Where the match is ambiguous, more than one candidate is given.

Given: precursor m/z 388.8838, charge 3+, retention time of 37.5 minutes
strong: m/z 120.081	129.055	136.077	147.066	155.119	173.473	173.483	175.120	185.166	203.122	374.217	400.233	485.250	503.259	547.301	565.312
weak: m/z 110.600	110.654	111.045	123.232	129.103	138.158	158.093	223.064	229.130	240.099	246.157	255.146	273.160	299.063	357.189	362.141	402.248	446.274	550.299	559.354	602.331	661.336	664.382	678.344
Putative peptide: KVAYTVEQAR
Match confidence: near certain, 99%
Other candidates: none
Mods: none; Cleavages seen: 5 of 9; Protein: DNA-directed RNA polymerase subunit alpha (rpoA, Q72CF4); Organism: Nitratidesulfovibrio vulgaris; Residues the ladder does not order: K1-T5
Ion assignments:
- 175.120: y1 +R
- 246.157: y2 +A
- 374.217: y3 +Q
- 503.259: y4 +E
- 602.331: y5 +V
- 158.093: y1-NH3
- 229.130: y2-NH3
- 357.189: y3-NH3
- 485.250: y4-H2O
- 273.160: b5-H2O²⁺
- 136.077: imm. Y

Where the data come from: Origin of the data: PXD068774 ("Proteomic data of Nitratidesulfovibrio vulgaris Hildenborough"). Source organism: Nitratidesulfovibrio vulgaris str. Hildenborough. Experimental condition: strain: Hildenborough DSM 644; material: whole cell pellet; treatment: no sulfamethoxazole; dose: 0 µM; medium: hydrogen, acetate, sulfate; time: day 31, late stationary phase; extract: tryptic digest of crude extract. Peptides were generated by digestion with trypsin. Fragmentation: HCD; instrument: Orbitrap Fusion.